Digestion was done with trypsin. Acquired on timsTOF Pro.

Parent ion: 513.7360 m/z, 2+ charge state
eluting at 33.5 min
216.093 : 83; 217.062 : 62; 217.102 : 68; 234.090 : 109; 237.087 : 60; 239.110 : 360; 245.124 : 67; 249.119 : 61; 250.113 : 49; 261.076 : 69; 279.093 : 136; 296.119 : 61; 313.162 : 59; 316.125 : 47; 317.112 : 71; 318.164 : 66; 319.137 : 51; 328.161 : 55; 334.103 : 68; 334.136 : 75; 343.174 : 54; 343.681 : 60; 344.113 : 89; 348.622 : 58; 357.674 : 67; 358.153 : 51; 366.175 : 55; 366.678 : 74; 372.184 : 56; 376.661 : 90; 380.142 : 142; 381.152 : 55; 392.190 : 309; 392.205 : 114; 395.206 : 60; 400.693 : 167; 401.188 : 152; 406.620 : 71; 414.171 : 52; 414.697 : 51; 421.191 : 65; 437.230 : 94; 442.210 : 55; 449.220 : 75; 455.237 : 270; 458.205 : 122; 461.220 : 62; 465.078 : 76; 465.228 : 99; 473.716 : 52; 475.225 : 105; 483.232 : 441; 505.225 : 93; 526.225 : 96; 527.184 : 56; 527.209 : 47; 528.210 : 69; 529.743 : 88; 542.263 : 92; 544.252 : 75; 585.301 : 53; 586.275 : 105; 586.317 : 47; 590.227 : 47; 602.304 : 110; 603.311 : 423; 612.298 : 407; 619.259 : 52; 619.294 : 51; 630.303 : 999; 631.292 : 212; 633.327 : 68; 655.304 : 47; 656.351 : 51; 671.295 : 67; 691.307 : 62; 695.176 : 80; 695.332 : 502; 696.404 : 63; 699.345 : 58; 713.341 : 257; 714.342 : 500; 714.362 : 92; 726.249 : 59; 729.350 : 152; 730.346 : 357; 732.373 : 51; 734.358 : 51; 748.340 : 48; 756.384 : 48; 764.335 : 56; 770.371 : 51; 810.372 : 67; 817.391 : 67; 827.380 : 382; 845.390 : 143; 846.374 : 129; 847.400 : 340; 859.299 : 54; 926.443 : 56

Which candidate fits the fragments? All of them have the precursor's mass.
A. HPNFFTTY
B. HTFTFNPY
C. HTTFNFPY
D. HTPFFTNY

D, sequence HTPFFTNY.

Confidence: near certain
Identified fragments: 630.303 -> b5, 483.232 -> b4, 612.298 -> b5-18, 827.380 -> b7-18, 239.110 -> b2, 455.237 -> a4, 713.341 -> b6-18, 845.390 -> b7, 380.142 -> y3-17, 279.093 -> y2-17, 602.304 -> a5, 465.228 -> b4-18, 526.225 -> y4-18, 505.225 -> parent-17(2+), 817.391 -> a7, 691.307 -> y5, 296.119 -> y2, 366.175 -> b6(2+), 527.209 -> y4-17